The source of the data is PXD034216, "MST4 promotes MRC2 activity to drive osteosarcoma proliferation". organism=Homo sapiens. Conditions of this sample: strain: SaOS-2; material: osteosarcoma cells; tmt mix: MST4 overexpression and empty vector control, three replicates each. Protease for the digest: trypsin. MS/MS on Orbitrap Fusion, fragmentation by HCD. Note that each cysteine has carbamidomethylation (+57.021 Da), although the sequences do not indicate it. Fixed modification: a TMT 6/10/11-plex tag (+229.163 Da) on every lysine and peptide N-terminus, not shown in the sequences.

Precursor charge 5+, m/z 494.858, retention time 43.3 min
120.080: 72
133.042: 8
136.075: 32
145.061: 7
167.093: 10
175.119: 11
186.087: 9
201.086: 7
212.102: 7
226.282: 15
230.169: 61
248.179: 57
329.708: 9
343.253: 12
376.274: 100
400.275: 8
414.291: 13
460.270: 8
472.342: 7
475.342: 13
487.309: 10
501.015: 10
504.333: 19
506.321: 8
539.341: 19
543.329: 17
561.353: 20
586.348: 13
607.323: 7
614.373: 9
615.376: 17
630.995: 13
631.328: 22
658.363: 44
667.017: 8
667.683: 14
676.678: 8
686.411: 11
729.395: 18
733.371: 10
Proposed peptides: {"LAEDAPNFDGPAAEGQPGQK": 0.90}
PTMs: only the fixed ones; Molecular formula: C102[13C]8H170N26[15N]2O36; Matched intensity: 55%; Cleavages seen: 9 of 19; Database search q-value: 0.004; Protein match: Eukaryotic translation initiation factor 4 gamma 2 (EIF4G2, P78344); Residues: 139-158; Neutral mass: 2469.254 Da
Marked peaks: 376.274 is y1, 504.333 is y2, 561.353 is y3, 329.708 is y4++, 343.253 is b1, 414.291 is b2, 543.329 is b3, 658.363 is b4, 729.395 is b5, 487.309 is y2-NH3, 186.087 is int. GQ, 201.086 is int. AE, 212.102 is int. PN, 120.080 is immonium F, 230.169 is whole tag